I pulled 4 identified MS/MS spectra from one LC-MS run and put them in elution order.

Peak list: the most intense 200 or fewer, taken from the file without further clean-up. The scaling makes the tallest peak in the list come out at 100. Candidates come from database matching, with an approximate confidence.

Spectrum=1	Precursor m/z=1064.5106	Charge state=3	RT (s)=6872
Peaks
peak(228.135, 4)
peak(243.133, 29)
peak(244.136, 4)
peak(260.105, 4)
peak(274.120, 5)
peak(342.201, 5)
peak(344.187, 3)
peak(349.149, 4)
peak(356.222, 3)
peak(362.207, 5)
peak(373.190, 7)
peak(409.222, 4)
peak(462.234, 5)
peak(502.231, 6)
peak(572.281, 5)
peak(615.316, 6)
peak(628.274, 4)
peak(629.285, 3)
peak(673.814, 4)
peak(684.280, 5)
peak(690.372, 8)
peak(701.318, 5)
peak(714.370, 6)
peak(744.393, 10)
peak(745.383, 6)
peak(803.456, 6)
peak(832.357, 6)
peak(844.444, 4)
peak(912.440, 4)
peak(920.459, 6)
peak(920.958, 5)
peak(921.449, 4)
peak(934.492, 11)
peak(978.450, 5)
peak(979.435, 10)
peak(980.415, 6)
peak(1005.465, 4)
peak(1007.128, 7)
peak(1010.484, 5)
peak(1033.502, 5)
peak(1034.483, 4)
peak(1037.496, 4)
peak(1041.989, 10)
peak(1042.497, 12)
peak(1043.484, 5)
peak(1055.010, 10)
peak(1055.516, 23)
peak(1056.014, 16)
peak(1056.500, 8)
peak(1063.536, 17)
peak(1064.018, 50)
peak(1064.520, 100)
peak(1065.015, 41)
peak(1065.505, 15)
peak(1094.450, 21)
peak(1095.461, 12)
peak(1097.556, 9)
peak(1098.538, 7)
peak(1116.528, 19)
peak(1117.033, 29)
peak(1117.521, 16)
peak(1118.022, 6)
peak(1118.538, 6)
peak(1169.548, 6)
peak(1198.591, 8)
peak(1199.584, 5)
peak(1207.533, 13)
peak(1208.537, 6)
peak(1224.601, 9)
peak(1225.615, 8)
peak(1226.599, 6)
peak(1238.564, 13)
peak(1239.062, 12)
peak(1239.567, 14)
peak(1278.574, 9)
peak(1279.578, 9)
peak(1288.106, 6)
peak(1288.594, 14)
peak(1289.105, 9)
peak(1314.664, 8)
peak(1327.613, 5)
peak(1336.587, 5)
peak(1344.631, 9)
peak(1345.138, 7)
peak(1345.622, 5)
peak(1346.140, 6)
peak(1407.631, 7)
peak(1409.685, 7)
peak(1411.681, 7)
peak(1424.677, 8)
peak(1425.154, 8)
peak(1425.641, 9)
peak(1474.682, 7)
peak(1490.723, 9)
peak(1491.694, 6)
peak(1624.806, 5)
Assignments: 362.207 (y3) | 690.372 (y6) | 803.456 (y7) | 934.492 (y8) | 1097.556 (y9) | 1198.591 (y10) | 1490.723 (y12) | 1116.528 (y18++) | 1238.564 (y20++) | 1288.106 (y21++) | 1344.631 (y22++) | 1424.677 (y23++) | 243.133 (b2) | 342.201 (b3) | 502.231 (b4) | 615.316 (b5) | 714.370 (b6) | 1055.516 (b9) | 344.187 (y3-H2O) | 1279.578 (y21-NH3++) | 1037.496 (b9-H2O) | 373.190 (int. VC[Carbamidomethyl]L) | 244.136 (b2 isotope) | 1117.033 (y18++ isotope) | 1199.584 (y10 isotope) | 1239.062 (y20++ isotope) | 1239.567 (y20++ 2nd isotope) | 1345.138 (y22++ isotope)
Call: IEVC[Carbamidomethyl]LVEDPMDREIYETYMINTLQSK isolated at M+2
Posterior probability: 99%
Monoisotopic mass: 3188.5080 Da
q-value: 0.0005
From protein: Excinuclease (BATR1942_14240, A0ABM5M0R0)

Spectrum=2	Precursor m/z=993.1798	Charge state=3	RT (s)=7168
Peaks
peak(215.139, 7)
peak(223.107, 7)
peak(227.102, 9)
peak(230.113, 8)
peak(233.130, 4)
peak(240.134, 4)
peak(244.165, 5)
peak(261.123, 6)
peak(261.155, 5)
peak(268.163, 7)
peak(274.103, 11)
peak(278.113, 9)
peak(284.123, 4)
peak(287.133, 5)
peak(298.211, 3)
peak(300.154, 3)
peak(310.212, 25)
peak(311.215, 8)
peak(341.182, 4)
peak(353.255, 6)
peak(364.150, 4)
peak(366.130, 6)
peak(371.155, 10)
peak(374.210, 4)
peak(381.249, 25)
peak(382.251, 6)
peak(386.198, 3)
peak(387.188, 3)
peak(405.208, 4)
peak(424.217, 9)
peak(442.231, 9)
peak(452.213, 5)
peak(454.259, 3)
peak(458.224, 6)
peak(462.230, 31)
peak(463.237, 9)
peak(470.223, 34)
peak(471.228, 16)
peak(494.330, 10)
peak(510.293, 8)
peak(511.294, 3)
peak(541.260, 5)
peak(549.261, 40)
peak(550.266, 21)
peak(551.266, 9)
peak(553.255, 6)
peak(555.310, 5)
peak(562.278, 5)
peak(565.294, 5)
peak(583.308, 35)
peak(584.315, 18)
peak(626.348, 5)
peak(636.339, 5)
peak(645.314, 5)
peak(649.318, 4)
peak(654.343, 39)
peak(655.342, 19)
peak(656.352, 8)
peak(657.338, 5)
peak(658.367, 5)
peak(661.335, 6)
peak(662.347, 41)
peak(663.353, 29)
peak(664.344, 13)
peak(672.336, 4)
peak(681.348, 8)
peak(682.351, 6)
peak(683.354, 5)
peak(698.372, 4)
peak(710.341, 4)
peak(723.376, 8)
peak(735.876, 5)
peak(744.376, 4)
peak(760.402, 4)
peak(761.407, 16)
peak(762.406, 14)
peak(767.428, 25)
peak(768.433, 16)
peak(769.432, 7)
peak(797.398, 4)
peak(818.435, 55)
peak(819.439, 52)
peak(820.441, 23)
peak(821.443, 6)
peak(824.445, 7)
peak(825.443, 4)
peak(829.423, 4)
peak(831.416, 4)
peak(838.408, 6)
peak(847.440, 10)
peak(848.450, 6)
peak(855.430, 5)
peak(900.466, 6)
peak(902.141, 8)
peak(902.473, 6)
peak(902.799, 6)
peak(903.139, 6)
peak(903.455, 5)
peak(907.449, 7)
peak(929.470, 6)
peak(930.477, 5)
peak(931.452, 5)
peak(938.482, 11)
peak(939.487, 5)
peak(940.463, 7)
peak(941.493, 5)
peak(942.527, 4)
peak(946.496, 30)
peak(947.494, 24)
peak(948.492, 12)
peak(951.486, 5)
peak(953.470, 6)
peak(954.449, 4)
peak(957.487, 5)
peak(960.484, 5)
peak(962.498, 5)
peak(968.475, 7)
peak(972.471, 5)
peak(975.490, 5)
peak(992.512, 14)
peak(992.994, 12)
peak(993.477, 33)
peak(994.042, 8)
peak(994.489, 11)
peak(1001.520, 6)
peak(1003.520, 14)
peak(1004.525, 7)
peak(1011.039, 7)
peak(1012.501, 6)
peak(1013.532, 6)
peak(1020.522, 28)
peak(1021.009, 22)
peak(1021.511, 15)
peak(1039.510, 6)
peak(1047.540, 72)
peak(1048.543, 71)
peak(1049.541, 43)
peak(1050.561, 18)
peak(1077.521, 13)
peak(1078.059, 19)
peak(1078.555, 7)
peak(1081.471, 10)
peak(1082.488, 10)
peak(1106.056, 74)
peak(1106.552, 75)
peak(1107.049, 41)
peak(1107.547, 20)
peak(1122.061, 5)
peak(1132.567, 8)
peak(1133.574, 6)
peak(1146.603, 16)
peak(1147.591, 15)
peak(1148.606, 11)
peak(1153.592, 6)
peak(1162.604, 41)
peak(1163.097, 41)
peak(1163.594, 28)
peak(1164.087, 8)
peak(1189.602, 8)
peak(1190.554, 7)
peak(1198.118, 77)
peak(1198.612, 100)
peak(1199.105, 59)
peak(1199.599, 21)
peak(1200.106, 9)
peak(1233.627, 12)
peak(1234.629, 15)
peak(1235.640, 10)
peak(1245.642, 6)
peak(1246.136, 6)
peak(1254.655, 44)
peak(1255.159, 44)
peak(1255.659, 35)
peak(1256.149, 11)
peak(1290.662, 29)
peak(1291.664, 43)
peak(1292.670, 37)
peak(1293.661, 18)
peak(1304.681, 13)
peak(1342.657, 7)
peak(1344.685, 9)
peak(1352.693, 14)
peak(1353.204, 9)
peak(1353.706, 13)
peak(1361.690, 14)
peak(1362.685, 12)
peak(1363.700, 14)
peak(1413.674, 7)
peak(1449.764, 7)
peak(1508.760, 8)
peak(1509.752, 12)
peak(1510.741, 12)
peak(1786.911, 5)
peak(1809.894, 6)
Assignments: 405.208 (y3) | 462.230 (y4) | 549.261 (y5) | 662.347 (y6) | 761.407 (y7) | 818.435 (y8) | 946.496 (y9) | 1047.540 (y10) | 1146.603 (y11) | 1233.627 (y12) | 1290.662 (y13) | 1361.690 (y14) | 681.348 (y14++) | 1508.760 (y15) | 1020.522 (y20++) | 1106.056 (y22++) | 1162.604 (y23++) | 1198.118 (y24++) | 1254.655 (y25++) | 902.141 (y27+++) | 274.103 (b3) | 371.155 (b4) | 470.223 (b5) | 583.308 (b6) | 654.343 (b7) | 767.428 (b8) | 824.445 (b9) | 938.482 (b10) | 287.133 (y2-NH3) | 223.107 (y4-NH3++) | 645.314 (y6-NH3) | 744.376 (y7-NH3) | 929.470 (y9-NH3) | 1344.685 (y14-NH3) | 1153.592 (y23-H2O++) | 1189.602 (y24-NH3++) | 1245.642 (y25-H2O++) | 452.213 (b5-H2O) | 565.294 (b6-H2O) | 636.339 (b7-H2O) | 442.231 (a5) | 555.310 (a6) | 626.348 (a7) | 227.102 (int. EP) | 230.113 (int. TQ) | 268.163 (int. PLG) | 284.123 (int. GEP) | 298.211 (int. IAI) | 310.212 (int. PVI) | 381.249 (int. PVIA) | 494.330 (int. PVIAI) | 311.215 (int. PVI isotope) | 382.251 (int. PVIA isotope) | 463.237 (y4 isotope) | 471.228 (b5 isotope) | 550.266 (y5 isotope) | 551.266 (y5 2nd isotope) | 584.315 (b6 isotope) | 655.342 (b7 isotope) | 663.353 (y6 isotope) | 762.406 (y7 isotope) | 768.433 (b8 isotope) | 769.432 (b8 2nd isotope) | 819.439 (y8 isotope) | 820.441 (y8 2nd isotope) | 821.443 (y8 3rd isotope) | 825.443 (b9 isotope) | 902.473 (y27+++ isotope) | 902.799 (y27+++ 2nd isotope) | 903.139 (y27+++ 3rd isotope) | 930.477 (y9-NH3 isotope) | 939.487 (b10 isotope) | 947.494 (y9 isotope) | 948.492 (y9 2nd isotope) | 1048.543 (y10 isotope) | 1049.541 (y10 2nd isotope) | 1106.552 (y22++ isotope) | 1107.049 (y22++ 2nd isotope) | 1107.547 (y22++ 3rd isotope) | 1163.097 (y23++ isotope) | 1163.594 (y23++ 2nd isotope) | 1164.087 (y23++ 3rd isotope) | 1198.612 (y24++ isotope) | 1199.105 (y24++ 2nd isotope) | 1199.599 (y24++ 3rd isotope) | 1234.629 (y12 isotope) | 1235.640 (y12 2nd isotope) | 1246.136 (y25-H2O++ isotope) | 1255.159 (y25++ isotope) | 1255.659 (y25++ 2nd isotope) | 1291.664 (y13 isotope) | 1292.670 (y13 2nd isotope) | 1362.685 (y14 isotope) | 1509.752 (y15 isotope)
Call: SGEPVIAIGNPLGLEFAGSVTQGVISGTER plus a sodium ion in place of a proton (+21.982 Da), site not determined
Posterior probability: 90%
From protein: Membrane serine protease Do (BATR1942_18270, A0ABN3ZEK9)

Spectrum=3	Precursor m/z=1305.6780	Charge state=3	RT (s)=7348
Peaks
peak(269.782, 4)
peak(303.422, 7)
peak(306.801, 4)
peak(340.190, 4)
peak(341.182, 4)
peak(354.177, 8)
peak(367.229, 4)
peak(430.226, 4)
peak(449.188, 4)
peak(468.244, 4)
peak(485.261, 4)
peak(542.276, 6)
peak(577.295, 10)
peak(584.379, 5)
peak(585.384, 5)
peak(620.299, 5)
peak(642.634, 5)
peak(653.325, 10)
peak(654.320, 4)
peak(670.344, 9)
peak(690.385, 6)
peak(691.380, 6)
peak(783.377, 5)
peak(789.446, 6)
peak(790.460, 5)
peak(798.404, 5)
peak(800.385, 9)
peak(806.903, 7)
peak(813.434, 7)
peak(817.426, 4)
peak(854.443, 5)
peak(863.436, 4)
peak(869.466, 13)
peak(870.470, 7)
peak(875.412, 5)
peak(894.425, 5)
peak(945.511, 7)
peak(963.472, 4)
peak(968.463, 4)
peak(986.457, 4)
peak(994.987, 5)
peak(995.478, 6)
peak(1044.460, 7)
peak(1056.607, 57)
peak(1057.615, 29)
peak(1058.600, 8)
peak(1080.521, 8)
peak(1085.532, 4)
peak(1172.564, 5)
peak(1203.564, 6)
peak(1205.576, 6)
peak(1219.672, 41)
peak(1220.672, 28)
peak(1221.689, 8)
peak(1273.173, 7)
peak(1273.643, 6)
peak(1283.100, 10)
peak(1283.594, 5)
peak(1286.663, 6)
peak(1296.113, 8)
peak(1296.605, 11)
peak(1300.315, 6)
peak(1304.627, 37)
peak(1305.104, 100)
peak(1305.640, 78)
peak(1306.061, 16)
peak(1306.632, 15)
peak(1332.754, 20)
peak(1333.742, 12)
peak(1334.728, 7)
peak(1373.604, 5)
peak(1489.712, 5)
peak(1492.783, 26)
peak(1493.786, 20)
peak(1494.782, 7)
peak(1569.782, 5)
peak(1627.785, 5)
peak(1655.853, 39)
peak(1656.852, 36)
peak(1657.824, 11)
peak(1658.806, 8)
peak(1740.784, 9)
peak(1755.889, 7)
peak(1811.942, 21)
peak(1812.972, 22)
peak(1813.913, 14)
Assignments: 430.226 (y4) | 577.295 (y5) | 690.385 (y6) | 789.446 (y7) | 1056.607 (y10) | 1219.672 (y11) | 1332.754 (y12) | 1492.783 (y13) | 1655.853 (y14) | 1811.942 (y16) | 1657.824 (y30++) | 670.344 (b7) | 817.426 (b8) | 945.511 (b9) | 994.987 (b19++) | 354.177 (b4-H2O) | 468.244 (b5-NH3) | 653.325 (b7-NH3) | 800.385 (b8-NH3) | 806.903 (b16-NH3++) | 863.436 (b17-NH3++) | 986.457 (b19-NH3++) | 1057.615 (y10 isotope) | 1220.672 (y11 isotope) | 1493.786 (y13 isotope) | 1494.782 (y13 2nd isotope) | 1656.852 (y14 isotope)
Call: NGTVLNAFKPELSNGSLMDIGVYC[Carbamidomethyl]IYPAVVLFGEPK isolated at M+2
Posterior probability: 85%
Monoisotopic mass: 3911.9842 Da
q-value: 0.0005
From protein: Enzyme involved in biofilm formation (BATR1942_13405, A0ABM5M0D0)

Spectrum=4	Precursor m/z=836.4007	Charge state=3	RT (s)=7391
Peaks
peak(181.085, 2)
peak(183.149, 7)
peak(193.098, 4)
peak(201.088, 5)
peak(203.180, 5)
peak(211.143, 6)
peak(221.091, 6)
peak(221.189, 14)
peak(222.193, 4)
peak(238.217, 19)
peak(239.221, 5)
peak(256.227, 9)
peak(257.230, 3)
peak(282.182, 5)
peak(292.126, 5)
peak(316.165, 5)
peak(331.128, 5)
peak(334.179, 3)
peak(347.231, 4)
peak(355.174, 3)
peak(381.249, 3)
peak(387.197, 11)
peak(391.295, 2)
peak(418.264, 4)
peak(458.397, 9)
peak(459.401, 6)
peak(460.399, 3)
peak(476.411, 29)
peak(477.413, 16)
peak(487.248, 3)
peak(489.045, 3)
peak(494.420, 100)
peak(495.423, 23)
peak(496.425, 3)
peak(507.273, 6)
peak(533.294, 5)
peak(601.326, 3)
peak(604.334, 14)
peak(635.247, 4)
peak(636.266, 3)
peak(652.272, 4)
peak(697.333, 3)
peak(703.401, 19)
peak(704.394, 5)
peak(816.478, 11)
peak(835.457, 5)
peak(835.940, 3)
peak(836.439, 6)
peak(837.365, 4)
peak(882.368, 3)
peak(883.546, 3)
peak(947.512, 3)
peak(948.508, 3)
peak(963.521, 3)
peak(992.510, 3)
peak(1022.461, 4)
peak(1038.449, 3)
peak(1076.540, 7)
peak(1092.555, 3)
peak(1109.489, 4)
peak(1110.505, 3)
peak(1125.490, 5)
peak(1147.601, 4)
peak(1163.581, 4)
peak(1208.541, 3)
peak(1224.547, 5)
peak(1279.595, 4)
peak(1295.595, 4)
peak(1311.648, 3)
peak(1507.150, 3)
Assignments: 347.231 (y3) | 418.264 (y4) | 533.294 (y5) | 604.334 (y6) | 703.401 (y7) | 816.478 (y8) | 947.512 (y9) | 1147.601 (y11) | 221.091 (b2) | 292.126 (b3) | 652.272 (b6) | 635.247 (b6-NH3) | 1295.595 (b13-CH4SO) | 193.098 (a2) | 948.508 (y9 isotope)
Call: GYAM[Oxidation]NVAETASTFAEMIVADATVK isolated at M+1
Posterior probability: 85%
Monoisotopic mass: 2505.1767 Da
From protein: Oligoendopeptidase F (BATR1942_14395, A0ABN3ZHZ2)

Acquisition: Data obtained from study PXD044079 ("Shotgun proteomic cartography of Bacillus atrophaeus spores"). The origin of the sample is Bacillus atrophaeus ATCC 9372. The sample: strain: ATCC 9372; material: spores; extract: SDS-PAGE single band, trypsin digest. Digestion of the proteins employed trypsin. MS/MS acquired on Q Exactive HF.